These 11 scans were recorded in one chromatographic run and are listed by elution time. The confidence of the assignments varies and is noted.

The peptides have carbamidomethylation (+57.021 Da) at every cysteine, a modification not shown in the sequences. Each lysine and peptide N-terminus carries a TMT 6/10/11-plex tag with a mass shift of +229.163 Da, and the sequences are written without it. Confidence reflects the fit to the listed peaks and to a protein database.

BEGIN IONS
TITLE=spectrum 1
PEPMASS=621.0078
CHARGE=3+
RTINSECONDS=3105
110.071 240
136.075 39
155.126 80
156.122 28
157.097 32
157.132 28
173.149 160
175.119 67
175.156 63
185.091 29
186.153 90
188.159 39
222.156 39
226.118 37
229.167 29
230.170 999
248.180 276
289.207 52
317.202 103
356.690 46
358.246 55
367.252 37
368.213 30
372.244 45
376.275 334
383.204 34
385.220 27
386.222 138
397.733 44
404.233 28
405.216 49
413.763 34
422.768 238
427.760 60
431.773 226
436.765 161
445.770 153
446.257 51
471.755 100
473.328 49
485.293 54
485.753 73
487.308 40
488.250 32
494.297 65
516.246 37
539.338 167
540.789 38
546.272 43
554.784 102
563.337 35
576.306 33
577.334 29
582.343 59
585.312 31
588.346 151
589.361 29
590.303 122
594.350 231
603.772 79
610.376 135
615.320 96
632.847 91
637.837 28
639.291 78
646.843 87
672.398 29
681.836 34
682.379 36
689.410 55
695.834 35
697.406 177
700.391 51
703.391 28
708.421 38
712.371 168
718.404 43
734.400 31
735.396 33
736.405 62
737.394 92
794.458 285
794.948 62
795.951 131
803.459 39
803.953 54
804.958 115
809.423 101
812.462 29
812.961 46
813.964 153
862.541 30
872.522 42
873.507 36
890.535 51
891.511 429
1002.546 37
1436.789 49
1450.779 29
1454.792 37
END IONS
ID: SS(ph)KEPPSAYK (0.95)
Modifications: phosphorylation on S2
Precursor mass error: +0.7 ppm
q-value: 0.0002
Protein match: Cyclin-dependent kinase 13 (CDK13, Q14004)
Neutral mass: 1860.002 Da
What each peak is:
* 136.075 = Y immonium
* 230.170 = whole tag
* 289.207 = a1
* 317.202 = b1
* 372.244 = b3-H3PO4^2
* 376.275 = y1
* 386.222 = b2-H3PO4
* 397.733 = y5^2
* 436.765 = b4-H3PO4^2
* 446.257 = y6^2
* 485.293 = b5-H3PO4^2
* 485.753 = b4^2
* 516.246 = int. PPSAY
* 539.338 = y2
* 577.334 = b7-H3PO4^2
* 588.346 = prec-H3PO4^3
* 610.376 = y3
* 689.410 = y8^2
* 697.406 = y4
* 794.458 = y5
* 872.522 = b4-H3PO4
* 873.507 = y6-H2O
* 891.511 = y6
* 1002.546 = y7-H2O

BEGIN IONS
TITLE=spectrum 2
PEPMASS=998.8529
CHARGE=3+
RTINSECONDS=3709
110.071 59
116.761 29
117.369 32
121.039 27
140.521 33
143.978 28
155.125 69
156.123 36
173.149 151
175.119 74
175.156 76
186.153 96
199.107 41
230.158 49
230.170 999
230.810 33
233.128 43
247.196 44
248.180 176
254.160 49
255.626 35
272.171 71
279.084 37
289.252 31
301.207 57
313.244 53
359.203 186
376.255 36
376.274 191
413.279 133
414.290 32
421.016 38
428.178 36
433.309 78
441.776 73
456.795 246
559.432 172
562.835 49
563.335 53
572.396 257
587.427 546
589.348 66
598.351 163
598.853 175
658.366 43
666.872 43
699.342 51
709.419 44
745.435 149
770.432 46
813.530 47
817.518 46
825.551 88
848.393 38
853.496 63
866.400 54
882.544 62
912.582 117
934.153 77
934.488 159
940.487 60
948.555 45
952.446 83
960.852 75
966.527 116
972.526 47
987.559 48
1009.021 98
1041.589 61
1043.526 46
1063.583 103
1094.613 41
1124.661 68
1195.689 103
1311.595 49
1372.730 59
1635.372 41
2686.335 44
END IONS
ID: KPES(ph)PYGNLCDAPDSPRPVK (0.90)
Modifications: phosphorylation on S4
Precursor mass error: +2.6 ppm
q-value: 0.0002
Protein match: A-kinase anchor protein 11 (AKAP11, Q9UKA4)
Neutral mass: 2993.537 Da
What each peak is:
* 230.170 = whole tag
* 376.274 = y1
* 413.279 = y5^2
* 441.776 = b4-H3PO4^2
* 456.795 = y6^2
* 559.432 = a1
* 562.835 = y8^2
* 563.335 = y8^2 iso1
* 572.396 = y3
* 587.427 = b1
* 589.348 = y9-H2O^2
* 598.351 = y9^2
* 598.853 = y9^2 iso1
* 813.530 = b3
* 825.551 = y5
* 882.544 = b4-H3PO4
* 912.582 = y6
* 1124.661 = y8
* 1195.689 = y9

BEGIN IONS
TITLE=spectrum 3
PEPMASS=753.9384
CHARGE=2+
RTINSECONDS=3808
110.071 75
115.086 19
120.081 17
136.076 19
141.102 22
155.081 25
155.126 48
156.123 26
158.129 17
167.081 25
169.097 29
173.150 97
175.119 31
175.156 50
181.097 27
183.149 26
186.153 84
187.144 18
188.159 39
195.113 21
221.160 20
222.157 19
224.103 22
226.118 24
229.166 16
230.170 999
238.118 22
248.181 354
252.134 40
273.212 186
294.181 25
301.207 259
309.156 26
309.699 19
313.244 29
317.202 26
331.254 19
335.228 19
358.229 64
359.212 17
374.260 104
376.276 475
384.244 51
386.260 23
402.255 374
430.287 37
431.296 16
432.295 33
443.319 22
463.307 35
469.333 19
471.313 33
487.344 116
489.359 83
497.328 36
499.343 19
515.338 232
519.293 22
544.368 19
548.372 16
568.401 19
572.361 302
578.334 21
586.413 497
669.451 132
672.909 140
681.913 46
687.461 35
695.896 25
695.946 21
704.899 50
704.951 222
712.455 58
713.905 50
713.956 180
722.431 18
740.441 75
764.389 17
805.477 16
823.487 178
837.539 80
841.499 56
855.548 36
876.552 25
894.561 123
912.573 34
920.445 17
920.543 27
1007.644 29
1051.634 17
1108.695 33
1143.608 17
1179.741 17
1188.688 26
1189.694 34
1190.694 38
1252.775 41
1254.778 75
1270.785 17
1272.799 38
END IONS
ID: ATLGPAT(ph)PLK (0.99)
Modifications: phosphorylation on T7
Precursor mass error: -0.1 ppm
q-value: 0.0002
Protein match: Uncharacterized protein C6orf132 (C6orf132, Q5T0Z8)
Neutral mass: 1505.862 Da
What each peak is:
* 141.102 = int. PA-CO
* 155.081 = int. GP
* 169.097 = int. PA
* 226.118 = int. GPA
* 230.170 = whole tag
* 273.212 = a1
* 301.207 = b1
* 374.260 = a2
* 376.276 = y1
* 384.244 = b2-H2O
* 402.255 = b2
* 487.344 = a3
* 489.359 = y2
* 497.328 = b3-H2O
* 515.338 = b3
* 544.368 = a4
* 568.401 = y3-H2O
* 572.361 = b4
* 586.413 = y3
* 669.451 = y4-H3PO4
* 704.951 = prec-H3PO4^2
* 823.487 = b7-H3PO4
* 837.539 = y6-H3PO4
* 894.561 = y7-H3PO4
* 920.543 = b8-H3PO4
* 1007.644 = y8-H3PO4
* 1108.695 = y9-H3PO4

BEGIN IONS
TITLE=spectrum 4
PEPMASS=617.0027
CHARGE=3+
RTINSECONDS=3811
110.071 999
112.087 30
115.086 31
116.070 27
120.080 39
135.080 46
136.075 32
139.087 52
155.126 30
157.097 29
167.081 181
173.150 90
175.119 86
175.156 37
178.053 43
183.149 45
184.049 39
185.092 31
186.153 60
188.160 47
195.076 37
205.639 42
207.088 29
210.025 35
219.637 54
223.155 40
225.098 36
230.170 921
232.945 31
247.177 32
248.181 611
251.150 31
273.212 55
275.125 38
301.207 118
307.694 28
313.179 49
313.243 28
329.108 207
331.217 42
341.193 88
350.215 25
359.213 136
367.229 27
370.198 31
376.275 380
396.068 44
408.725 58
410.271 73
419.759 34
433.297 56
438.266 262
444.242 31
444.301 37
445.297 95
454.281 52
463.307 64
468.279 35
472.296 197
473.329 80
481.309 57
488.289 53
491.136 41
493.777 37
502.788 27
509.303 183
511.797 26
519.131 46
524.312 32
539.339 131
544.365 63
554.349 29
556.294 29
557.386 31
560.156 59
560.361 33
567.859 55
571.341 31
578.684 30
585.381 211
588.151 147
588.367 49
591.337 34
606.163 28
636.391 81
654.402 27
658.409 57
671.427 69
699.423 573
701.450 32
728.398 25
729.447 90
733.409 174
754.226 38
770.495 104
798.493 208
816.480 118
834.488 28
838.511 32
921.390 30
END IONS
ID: ELLNVHSANVS(ph)K (0.98)
Modifications: phosphorylation on S11
Precursor mass error: -2.7 ppm
Protein match: Abnormal spindle-like microcephaly-associated protein (ASPM, Q8IZT6)
Neutral mass: 1847.986 Da
What each peak is:
* 110.071 = H immonium
* 223.155 = y2-H3PO4^2
* 230.170 = whole tag
* 331.217 = a1
* 359.213 = b1
* 376.275 = y1
* 444.301 = a2
* 445.297 = y2-H3PO4
* 454.281 = b2-H2O
* 468.279 = b6^2
* 472.296 = b2
* 502.788 = b7-H2O^2
* 511.797 = b7^2
* 544.365 = y3-H3PO4
* 557.386 = a3
* 585.381 = b3
* 658.409 = y4-H3PO4
* 671.427 = a4
* 699.423 = b4
* 729.447 = y5-H3PO4
* 770.495 = a5
* 798.493 = b5
* 816.480 = y6-H3PO4

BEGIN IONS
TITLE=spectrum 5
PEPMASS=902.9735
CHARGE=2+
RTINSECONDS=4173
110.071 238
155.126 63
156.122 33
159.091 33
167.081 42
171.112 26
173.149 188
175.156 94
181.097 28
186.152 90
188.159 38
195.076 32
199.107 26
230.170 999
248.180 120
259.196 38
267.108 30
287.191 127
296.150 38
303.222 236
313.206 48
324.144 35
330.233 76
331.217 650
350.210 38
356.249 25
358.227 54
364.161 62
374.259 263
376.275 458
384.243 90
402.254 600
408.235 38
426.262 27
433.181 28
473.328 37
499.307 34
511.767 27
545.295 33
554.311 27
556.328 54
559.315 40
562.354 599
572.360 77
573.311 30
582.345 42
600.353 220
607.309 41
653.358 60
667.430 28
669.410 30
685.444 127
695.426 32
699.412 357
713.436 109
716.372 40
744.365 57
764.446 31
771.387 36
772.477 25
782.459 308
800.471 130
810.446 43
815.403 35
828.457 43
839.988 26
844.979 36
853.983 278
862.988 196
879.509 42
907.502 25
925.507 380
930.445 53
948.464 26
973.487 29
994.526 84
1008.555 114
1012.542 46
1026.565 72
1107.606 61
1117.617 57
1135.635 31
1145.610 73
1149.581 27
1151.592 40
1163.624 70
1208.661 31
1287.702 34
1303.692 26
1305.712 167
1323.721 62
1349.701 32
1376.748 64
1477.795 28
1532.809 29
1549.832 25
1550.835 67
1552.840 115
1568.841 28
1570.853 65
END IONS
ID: TAPTLS(ph)PEHWK (0.99)
Modifications: phosphorylation on S6
Precursor mass error: -0.1 ppm
Protein match: Chromosome alignment-maintaining phosphoprotein 1 (CHAMP1, Q96JM3)
Neutral mass: 1803.932 Da
What each peak is:
* 110.071 = H immonium
* 159.091 = W immonium
* 171.112 = int. PT-CO
* 181.097 = int. PT-H2O
* 199.107 = int. PT
* 230.170 = whole tag
* 267.108 = int. EH
* 296.150 = int. HW-CO
* 303.222 = a1
* 324.144 = int. HW
* 331.217 = b1
* 364.161 = int. PEH
* 374.259 = a2
* 376.275 = y1
* 384.243 = b2-H2O
* 402.254 = b2
* 499.307 = b3
* 554.311 = y7-H3PO4^2
* 562.354 = y2
* 572.360 = a4
* 573.311 = b9-H3PO4^2
* 582.345 = b4-H2O
* 600.353 = b4
* 653.358 = y9-H3PO4^2
* 685.444 = a5
* 695.426 = b5-H2O
* 699.412 = y3
* 713.436 = b5
* 782.459 = b6-H3PO4
* 810.446 = y4-H2O
* 828.457 = y4
* 853.983 = prec-H3PO4^2
* 879.509 = b7-H3PO4
* 907.502 = y5-H2O
* 925.507 = y5
* 994.526 = y6-H3PO4
* 1008.555 = b8-H3PO4
* 1107.606 = y7-H3PO4
* 1145.610 = b9-H3PO4
* 1208.661 = y8-H3PO4
* 1305.712 = y9-H3PO4
* 1376.748 = y10-H3PO4

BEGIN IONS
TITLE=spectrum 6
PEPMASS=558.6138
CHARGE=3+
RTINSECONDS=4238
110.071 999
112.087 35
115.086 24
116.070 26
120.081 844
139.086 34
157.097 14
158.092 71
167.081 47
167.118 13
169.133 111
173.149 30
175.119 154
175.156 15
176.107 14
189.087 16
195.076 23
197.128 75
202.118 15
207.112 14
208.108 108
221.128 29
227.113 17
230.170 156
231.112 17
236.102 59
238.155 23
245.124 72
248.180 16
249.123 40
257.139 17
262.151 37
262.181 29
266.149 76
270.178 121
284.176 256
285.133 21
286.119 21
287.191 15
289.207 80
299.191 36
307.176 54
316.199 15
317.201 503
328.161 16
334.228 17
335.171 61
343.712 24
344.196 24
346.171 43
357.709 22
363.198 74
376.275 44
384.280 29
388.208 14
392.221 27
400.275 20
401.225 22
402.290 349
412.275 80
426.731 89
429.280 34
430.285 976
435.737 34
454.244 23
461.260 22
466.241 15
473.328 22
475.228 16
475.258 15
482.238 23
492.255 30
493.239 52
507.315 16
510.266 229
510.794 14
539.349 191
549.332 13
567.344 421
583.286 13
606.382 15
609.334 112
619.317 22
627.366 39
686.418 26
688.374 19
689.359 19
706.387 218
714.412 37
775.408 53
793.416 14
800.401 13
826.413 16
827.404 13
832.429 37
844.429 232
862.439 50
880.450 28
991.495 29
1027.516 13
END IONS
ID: SIHFSS(ph)PVFTSR (0.70) / SIHFS(ph)SPVFTSR (0.25)
Protein match: Keratin, type II cytoskeletal 7 (KRT7, P08729)
Neutral mass: 1672.820 Da
What each peak is, assuming the first:
* 110.071 = H immonium
* 112.087 = R-NH3 immonium
* 120.081 = F immonium
* 158.092 = y1-NH3
* 169.133 = int. PV-CO
* 175.119 = y1
* 189.087 = int. TS
* 197.128 = int. PV
* 221.128 = int. FT-CO
* 230.170 = whole tag
* 231.112 = int. FT-H2O
* 245.124 = y2-NH3
* 249.123 = int. FT
* 257.139 = int. HF-CO
* 262.151 = y2
* 284.176 = b3^2
* 285.133 = int. HF
* 289.207 = a1
* 317.201 = b1
* 344.196 = int. PVF
* 346.171 = y3-NH3
* 357.709 = b4^2
* 363.198 = y3
* 388.208 = y7-H3PO4^2
* 392.221 = b5-H2O^2
* 401.225 = b5^2
* 402.290 = a2
* 412.275 = b2-H2O
* 430.285 = b2
* 435.737 = b6-H3PO4^2
* 492.255 = y4-H2O
* 493.239 = y4-NH3
* 510.266 = y4
* 539.349 = a3
* 549.332 = b3-H2O
* 567.344 = b3
* 609.334 = y5
* 686.418 = a4
* 688.374 = y6-H2O
* 689.359 = y6-NH3
* 706.387 = y6
* 714.412 = b4
* 775.408 = y7-H3PO4
* 862.439 = y8-H3PO4

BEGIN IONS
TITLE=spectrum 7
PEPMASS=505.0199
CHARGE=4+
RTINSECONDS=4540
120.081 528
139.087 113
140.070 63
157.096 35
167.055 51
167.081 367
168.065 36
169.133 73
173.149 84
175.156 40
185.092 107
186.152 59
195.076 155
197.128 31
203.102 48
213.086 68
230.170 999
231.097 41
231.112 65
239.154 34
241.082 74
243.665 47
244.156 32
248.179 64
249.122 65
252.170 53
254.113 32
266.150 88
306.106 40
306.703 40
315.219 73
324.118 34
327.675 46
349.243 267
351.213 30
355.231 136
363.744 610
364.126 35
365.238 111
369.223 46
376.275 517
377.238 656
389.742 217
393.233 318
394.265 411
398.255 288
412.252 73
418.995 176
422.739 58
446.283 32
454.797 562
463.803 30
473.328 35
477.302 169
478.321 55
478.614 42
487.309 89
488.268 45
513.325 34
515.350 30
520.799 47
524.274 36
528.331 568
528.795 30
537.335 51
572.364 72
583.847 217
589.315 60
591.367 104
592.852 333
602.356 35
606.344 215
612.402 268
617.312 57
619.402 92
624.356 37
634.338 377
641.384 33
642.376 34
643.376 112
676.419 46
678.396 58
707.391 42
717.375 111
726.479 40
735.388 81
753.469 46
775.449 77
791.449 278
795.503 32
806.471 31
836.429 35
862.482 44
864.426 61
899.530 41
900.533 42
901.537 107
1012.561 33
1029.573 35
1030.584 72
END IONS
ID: FQETEFLS(ph)PPRK (0.99)
Modifications: phosphorylation on S8
Precursor mass error: +0.9 ppm
Protein match: Lamina-associated polypeptide 2, isoform alpha (TMPO, P42166)
Neutral mass: 2016.050 Da
What each peak is:
* 120.081 = F immonium
* 203.102 = int. ET-CO
* 213.086 = int. ET-H2O
* 230.170 = whole tag
* 231.097 = int. ET
* 306.703 = y3-NH3^2
* 315.219 = y3^2
* 349.243 = a1
* 351.213 = int. PPR
* 355.231 = y4-NH3^2
* 363.744 = y4^2
* 376.275 = y1
* 377.238 = b1
* 398.255 = y5-H3PO4^2
* 454.797 = y6-H3PO4^2
* 477.302 = a2
* 488.268 = b2-NH3
* 515.350 = y2-NH3
* 528.331 = y7-H3PO4^2
* 592.852 = y8-H3PO4^2
* 606.344 = a3
* 612.402 = y3-NH3
* 617.312 = b3-NH3
* 634.338 = b3
* 643.376 = y9-H3PO4^2
* 707.391 = a4
* 717.375 = b4-H2O
* 726.479 = y4
* 735.388 = b4
* 795.503 = y5-H3PO4
* 836.429 = a5
* 864.426 = b5

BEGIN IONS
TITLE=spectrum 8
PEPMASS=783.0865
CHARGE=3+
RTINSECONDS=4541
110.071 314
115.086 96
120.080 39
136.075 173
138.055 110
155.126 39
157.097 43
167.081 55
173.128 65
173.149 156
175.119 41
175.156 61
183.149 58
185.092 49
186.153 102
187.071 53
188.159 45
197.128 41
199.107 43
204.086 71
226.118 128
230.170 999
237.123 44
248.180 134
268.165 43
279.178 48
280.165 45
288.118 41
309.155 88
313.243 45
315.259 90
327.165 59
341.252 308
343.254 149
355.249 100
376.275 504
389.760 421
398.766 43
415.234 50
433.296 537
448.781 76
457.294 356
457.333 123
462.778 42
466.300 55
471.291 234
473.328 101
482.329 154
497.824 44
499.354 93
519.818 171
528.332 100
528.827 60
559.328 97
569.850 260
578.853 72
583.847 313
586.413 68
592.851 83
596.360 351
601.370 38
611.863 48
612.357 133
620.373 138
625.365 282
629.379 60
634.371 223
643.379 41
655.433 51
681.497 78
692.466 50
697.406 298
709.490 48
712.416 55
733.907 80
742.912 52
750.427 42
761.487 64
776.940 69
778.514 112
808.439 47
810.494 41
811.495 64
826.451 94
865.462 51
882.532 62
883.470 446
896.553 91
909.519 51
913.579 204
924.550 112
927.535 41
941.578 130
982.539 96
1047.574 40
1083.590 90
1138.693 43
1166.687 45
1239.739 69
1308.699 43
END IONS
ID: LRPLS(ph)YPQTVGETYGK (0.99)
Modifications: phosphorylation on S5
Precursor mass error: -0.6 ppm
Protein match: Isoform B of Ras-related C3 botulinum toxin substrate 1 (RAC1, P63000-2)
Neutral mass: 2346.238 Da
What each peak is:
* 136.075 = Y immonium
* 157.097 = int. VG
* 187.071 = int. GE
* 226.118 = int. PQ
* 230.170 = whole tag
* 288.118 = int. GET
* 309.155 = int. PQT-H2O
* 315.259 = a1
* 327.165 = int. PQT
* 343.254 = b1
* 355.249 = b4^2
* 376.275 = y1
* 389.760 = b5-H3PO4^2
* 433.296 = y2
* 471.291 = b6-H3PO4^2
* 482.329 = b2-NH3
* 499.354 = b2
* 519.818 = b7-H3PO4^2
* 583.847 = b8-H3PO4^2
* 596.360 = y3
* 634.371 = b9-H3PO4^2
* 681.497 = a4
* 692.466 = b4-NH3
* 697.406 = y4
* 709.490 = b4
* 712.416 = b11-H3PO4^2
* 750.427 = prec-H3PO4^3
* 776.940 = b12-H3PO4^2
* 778.514 = b5-H3PO4
* 808.439 = y5-H2O
* 826.451 = y5
* 865.462 = y6-H2O
* 883.470 = y6
* 941.578 = b6-H3PO4
* 982.539 = y7
* 1083.590 = y8
* 1166.687 = b8-H3PO4
* 1308.699 = y10

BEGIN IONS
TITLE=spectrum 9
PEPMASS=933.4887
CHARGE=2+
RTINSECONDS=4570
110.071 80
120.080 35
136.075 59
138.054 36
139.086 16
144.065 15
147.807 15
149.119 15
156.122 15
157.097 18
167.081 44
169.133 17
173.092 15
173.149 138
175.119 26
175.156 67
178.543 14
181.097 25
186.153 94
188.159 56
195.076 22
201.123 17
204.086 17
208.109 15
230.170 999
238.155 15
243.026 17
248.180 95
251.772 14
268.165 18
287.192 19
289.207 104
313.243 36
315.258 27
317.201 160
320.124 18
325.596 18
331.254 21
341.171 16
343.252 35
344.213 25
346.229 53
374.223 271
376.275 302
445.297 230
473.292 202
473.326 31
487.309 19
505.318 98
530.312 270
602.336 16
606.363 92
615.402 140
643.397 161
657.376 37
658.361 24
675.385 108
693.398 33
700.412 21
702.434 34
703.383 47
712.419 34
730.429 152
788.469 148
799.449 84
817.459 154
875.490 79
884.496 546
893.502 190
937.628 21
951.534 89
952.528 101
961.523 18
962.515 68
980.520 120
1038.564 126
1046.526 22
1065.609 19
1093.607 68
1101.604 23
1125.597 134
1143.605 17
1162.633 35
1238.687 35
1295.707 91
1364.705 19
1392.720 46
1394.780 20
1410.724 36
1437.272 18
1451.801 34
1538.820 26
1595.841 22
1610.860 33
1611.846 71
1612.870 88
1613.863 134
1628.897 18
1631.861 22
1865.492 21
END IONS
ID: SGVGLSSYLS(ph)TEK (0.98)
Modifications: phosphorylation on S10
Precursor mass error: +2.1 ppm
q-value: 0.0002
Protein match: Specifically androgen-regulated gene protein (SARG, Q9BW04)
Neutral mass: 1864.963 Da
What each peak is:
* 136.075 = Y immonium
* 157.097 = int. GV
* 201.123 = int. LS
* 230.170 = whole tag
* 289.207 = a1
* 317.201 = b1
* 346.229 = a2
* 374.223 = b2
* 376.275 = y1
* 445.297 = a3
* 473.292 = b3
* 487.309 = y2-H2O
* 505.318 = y2
* 530.312 = b4
* 606.363 = y3
* 615.402 = a5
* 643.397 = b5
* 675.385 = y4-H3PO4
* 702.434 = a6
* 712.419 = b6-H2O
* 730.429 = b6
* 788.469 = y5-H3PO4
* 799.449 = b7-H2O
* 817.459 = b7
* 884.496 = prec-H3PO4^2
* 951.534 = y6-H3PO4
* 952.528 = a8
* 962.515 = b8-H2O
* 980.520 = b8
* 1038.564 = y7-H3PO4
* 1065.609 = a9
* 1093.607 = b9
* 1125.597 = y8-H3PO4
* 1162.633 = b10-H3PO4
* 1238.687 = y9-H3PO4
* 1295.707 = y10-H3PO4
* 1392.720 = b12-H3PO4
* 1394.780 = y11-H3PO4
* 1451.801 = y12-H3PO4

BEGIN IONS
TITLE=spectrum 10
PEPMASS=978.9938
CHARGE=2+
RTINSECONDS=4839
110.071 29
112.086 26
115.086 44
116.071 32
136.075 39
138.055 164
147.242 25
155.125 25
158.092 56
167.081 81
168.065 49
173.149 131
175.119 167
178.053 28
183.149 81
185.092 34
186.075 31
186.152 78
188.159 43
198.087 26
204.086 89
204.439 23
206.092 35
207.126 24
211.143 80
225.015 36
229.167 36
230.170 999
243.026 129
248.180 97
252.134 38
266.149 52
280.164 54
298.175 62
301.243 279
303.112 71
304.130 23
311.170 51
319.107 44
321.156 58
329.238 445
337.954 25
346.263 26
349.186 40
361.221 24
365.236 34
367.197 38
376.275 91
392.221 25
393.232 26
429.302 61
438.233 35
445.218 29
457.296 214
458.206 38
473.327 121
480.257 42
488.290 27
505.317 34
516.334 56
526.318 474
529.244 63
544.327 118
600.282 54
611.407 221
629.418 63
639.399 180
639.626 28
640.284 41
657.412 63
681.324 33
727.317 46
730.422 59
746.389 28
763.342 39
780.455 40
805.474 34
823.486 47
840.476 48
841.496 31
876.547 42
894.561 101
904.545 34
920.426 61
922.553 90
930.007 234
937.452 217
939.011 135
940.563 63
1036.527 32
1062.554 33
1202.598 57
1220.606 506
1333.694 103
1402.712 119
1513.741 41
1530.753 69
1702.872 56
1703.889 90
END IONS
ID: VQS(ph)LPSVPLSCAAYR (0.98)
Modifications: phosphorylation on S3
Precursor mass error: -0.6 ppm
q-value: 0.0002
Protein match: Patatin-like phospholipase domain-containing protein 2 (PNPLA2, Q96AD5)
Neutral mass: 1955.973 Da
What each peak is:
* 112.086 = R-NH3 immonium
* 136.075 = Y immonium
* 158.092 = y1-NH3
* 167.081 = int. PS-H2O
* 175.119 = y1
* 183.149 = int. LP-CO
* 185.092 = int. PS
* 211.143 = int. LP
* 230.170 = whole tag
* 280.164 = int. LPS-H2O
* 298.175 = int. LPS
* 301.243 = a1
* 303.112 = int. CAA
* 319.107 = int. SCA
* 321.156 = y2-NH3
* 329.238 = b1
* 429.302 = a2
* 457.296 = b2
* 458.206 = int. PLSC
* 480.257 = y4
* 526.318 = b3-H3PO4
* 529.244 = int. PLSCA
* 600.282 = int. PLSCAA
* 639.399 = b4-H3PO4
* 640.284 = y5
* 727.317 = y6
* 823.486 = b6-H3PO4
* 920.426 = y8-NH3
* 922.553 = b7-H3PO4
* 930.007 = prec-H3PO4^2
* 937.452 = y8
* 1036.527 = y9
* 1202.598 = y11-H2O
* 1220.606 = y11
* 1333.694 = y12
* 1402.712 = y13-H3PO4
* 1530.753 = b12-H2O

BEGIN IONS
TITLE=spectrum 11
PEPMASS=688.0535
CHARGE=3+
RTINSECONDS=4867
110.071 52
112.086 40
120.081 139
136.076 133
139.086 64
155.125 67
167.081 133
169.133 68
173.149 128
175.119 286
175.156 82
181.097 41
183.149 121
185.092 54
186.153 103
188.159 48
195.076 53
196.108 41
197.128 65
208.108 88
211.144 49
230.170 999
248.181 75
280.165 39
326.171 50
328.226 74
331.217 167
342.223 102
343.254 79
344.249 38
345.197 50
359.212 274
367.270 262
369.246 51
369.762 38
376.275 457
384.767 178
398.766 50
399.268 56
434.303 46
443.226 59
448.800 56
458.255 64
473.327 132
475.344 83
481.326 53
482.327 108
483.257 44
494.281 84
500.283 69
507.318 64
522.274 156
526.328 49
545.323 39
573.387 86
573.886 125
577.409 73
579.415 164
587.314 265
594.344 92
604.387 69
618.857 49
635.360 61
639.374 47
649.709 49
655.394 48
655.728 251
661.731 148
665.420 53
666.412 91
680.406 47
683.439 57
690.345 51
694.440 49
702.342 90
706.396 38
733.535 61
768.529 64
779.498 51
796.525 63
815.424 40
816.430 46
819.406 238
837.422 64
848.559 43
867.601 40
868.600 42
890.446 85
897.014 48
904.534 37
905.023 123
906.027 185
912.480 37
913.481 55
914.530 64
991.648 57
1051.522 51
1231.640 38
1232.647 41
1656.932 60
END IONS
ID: EYLS(ph)DALLDKK (0.99)
Modifications: phosphorylation on S4
Precursor mass error: +0.9 ppm
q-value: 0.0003
Protein match: Kinase D-interacting substrate of 220 kDa (KIDINS220, Q9ULH0)
Neutral mass: 2061.139 Da
What each peak is:
* 136.076 = Y immonium
* 230.170 = whole tag
* 331.217 = a1
* 359.212 = b1
* 367.270 = y2^2
* 376.275 = y1
* 481.326 = y4^2
* 494.281 = a2
* 522.274 = b2
* 573.387 = y6^2
* 635.360 = b3
* 655.394 = prec-H3PO4^3
* 733.535 = y2
* 819.406 = b5-H3PO4
* 848.559 = y3
* 890.446 = b6-H3PO4
* 1231.640 = b9-H3PO4
* 1232.647 = b9-H3PO4 iso1

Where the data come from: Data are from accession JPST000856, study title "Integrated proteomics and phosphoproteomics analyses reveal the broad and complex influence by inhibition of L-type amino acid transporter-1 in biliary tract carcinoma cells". The sample material stems from Homo sapiens. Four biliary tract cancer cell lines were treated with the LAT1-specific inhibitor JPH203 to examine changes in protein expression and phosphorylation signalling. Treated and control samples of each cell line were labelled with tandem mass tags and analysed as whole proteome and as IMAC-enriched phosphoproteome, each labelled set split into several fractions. Conditions of this sample: strain: HuCCT1; material: biliary tract cancer cells; extract: IMAC phosphopeptide enrichment. Proteins were digested with trypsin. Mass spectrometer used: Q Exactive.